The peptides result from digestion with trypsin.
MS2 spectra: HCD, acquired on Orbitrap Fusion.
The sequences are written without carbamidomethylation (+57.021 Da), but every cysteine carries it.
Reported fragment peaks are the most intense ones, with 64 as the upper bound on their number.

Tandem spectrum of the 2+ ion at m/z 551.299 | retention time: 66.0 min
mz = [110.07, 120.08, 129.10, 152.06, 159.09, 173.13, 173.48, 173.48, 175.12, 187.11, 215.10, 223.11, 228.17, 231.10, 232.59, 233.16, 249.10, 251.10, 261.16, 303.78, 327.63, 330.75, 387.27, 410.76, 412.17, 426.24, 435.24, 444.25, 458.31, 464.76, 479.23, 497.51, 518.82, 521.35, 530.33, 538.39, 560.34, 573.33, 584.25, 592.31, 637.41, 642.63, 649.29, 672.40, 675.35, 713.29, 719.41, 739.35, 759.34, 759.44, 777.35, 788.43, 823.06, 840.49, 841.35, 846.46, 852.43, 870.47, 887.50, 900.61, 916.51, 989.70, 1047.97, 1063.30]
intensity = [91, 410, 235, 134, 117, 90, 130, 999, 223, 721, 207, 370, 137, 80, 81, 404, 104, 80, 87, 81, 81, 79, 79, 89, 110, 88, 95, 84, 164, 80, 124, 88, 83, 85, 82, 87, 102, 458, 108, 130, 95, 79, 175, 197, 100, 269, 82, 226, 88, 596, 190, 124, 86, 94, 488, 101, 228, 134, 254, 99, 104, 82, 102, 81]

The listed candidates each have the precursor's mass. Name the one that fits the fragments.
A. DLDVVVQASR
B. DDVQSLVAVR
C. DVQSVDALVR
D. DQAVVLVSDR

Select C (DVQSVDALVR). The b and y ion matches total 1 for A, 1 for B, 9 for C and 1 for D.

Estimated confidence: 99%
Matched peaks: y1 = 175.12; y3 = 387.27; y4 = 458.31; y5 = 573.33; y6 = 672.40; y7 = 759.44; y8 = 887.50; y8²⁺ = 444.25; b2 = 215.10; y8-NH3 = 870.47; y8-H2O²⁺ = 435.24; a2 = 187.11